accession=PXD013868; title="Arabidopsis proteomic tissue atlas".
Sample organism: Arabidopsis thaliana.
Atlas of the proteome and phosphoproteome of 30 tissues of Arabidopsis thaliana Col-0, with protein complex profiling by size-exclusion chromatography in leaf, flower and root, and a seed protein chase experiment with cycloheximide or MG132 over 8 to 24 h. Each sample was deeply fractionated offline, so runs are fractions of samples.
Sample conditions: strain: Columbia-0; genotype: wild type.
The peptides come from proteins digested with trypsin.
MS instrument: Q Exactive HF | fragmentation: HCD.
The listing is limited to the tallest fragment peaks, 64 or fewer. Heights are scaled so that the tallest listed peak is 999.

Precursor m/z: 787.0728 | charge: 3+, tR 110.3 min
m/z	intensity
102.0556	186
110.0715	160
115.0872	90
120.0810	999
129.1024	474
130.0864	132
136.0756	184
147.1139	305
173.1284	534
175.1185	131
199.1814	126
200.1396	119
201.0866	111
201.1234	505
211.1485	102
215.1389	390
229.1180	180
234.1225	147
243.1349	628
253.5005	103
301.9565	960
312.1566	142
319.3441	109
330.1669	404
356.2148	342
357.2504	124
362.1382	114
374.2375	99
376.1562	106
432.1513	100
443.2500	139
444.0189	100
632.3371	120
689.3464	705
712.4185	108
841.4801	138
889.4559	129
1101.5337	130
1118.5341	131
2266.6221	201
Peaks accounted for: {"102.0556": "E immonium", "129.1024": "y1-H2O", "130.0864": "y1-NH3", "147.1139": "y1", "173.1284": "a2", "201.1234": "b2", "229.1180": "VE internal", "243.1349": "y4-H2O^2+", "312.1566": "b3-H2O", "330.1669": "b3", "374.2375": "y3", "432.1513": "MAND internal", "443.2500": "b4", "632.3371": "y5", "689.3464": "y6", "712.4185": "b7", "841.4801": "b8", "889.4559": "y8", "1118.5341": "y10"}
Candidate: LSELLGVEVVMANDSIGEEVQK
Match probability: 99%
PTMs: none
Chemical formula: C101H171N25O37S
Calculated mass: 2358.1988 Da
Precursor mass error: -1.0 ppm
Matched intensity: 52%
Backbone bonds with an ion: 11 of 21
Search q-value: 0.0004
Measured neutral mass: 2358.197 Da
Residues the ladder does not order: L1-S2, L5-V7, V9-A12, N13-D14, S15-I16, V20-Q21